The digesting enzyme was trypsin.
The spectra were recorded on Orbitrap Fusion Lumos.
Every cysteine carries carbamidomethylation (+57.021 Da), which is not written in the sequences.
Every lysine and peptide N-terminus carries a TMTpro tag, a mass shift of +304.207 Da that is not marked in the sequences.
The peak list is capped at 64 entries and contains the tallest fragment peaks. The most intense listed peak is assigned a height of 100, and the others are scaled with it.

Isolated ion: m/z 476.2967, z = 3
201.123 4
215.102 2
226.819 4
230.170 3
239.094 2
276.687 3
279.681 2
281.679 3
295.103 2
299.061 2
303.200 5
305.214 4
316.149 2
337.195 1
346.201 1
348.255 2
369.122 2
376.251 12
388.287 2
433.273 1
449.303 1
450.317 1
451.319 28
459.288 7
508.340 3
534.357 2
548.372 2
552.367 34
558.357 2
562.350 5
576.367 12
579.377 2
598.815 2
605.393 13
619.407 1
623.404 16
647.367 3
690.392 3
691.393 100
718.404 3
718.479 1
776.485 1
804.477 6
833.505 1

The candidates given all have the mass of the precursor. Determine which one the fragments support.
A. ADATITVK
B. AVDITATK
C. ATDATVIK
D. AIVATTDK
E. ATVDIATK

Choose E, ATVDIATK. Matched b and y ions stand at 2 for A, 6 for B, 2 for C, 2 for D and 8 for E.

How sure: very high, 99%
What each peak is: b4 = 691.393, y2 = 552.367, y1 = 451.319, y3 = 623.404, y3-18 = 605.393, b1 = 376.251, b3 = 576.367, b2-18 = 459.288, b5 = 804.477, y3-18^2 = 303.200, tag ion = 305.214, internal-TV = 201.123, y2^2 = 276.687, internal-VD = 215.102, a3 = 548.372, y2-18 = 534.357, b3-18 = 558.357, internal-TVD = 316.149, a1 = 348.255, y4-18 = 718.479, a5 = 776.485, y5-18 = 833.505, a2 = 449.303